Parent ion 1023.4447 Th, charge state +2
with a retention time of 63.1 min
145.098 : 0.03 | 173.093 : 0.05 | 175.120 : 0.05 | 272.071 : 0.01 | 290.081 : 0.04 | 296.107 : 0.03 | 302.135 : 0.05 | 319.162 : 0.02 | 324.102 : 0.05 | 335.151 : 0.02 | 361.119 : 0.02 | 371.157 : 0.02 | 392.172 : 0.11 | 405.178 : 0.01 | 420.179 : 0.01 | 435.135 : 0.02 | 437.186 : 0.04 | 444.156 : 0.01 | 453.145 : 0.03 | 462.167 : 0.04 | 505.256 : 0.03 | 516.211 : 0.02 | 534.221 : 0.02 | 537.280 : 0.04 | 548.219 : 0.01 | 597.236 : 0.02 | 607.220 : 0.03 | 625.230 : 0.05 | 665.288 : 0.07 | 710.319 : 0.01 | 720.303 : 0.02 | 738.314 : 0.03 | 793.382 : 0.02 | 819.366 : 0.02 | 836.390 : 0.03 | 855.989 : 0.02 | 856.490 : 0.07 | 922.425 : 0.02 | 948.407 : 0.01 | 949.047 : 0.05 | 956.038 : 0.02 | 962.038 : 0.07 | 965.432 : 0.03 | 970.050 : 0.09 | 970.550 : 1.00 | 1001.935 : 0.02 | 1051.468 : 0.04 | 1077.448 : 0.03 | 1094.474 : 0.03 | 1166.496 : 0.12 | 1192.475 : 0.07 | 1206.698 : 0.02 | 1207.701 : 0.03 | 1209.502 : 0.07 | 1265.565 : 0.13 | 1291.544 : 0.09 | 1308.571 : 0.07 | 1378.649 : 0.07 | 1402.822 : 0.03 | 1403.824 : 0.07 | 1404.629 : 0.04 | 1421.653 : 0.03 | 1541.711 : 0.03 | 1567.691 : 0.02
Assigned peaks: 175.120 y1, 335.151 y2, 392.172 y3, 505.256 y4, 665.288 y5, 836.390 y6, 965.432 y7, 1094.474 y8, 1209.502 y9, 1308.571 y10, 1421.653 y11, 173.093 b2, 302.135 b3, 462.167 b4, 625.230 b5, 738.314 b6, 948.407 y7-NH3, 1077.448 y8-NH3, 1291.544 y10-NH3, 1404.629 y11-NH3, 1567.691 y12-NH3, 444.156 b4-H2O, 607.220 b5-H2O, 720.303 b6-H2O, 819.366 b7-H2O, 145.098 a2, 597.236 a5, 710.319 a6, 361.119 int(AEC(+57.02)), 435.135 int(EC(+57.02)Y-H2O), 437.186 int(C(+57.02)YI), 453.145 int(EC(+57.02)Y)
Best hit: TAEC(+57.02)YIVDEEK(+43.01)C(+57.02)IGC(+57.02)R
How sure: 0.80
Observed mass: 2044.875 Da

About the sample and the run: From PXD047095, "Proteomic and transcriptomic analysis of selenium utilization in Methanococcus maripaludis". The sample originates from Methanococcus maripaludis. The study asks which genes and proteins of the methanogenic archaeon Methanococcus maripaludis respond to selenium supply. Five replicate cultures grown with selenite (culture 0) were serially passaged eight times in selenium-free medium (cultures 1 to 8), and the proteome and transcriptome of selenium-adequate and selenium-depleted cells were compared. Selenium sources and putative transporter mutants were further tested with a reporter strain. Conditions of this sample: strain: JJ (DSM 2067); genome: CP026606; material: cells; medium: McSe medium. Enzyme: trypsin. The measurements used Q Exactive as the mass spectrometer and HCD for fragmentation.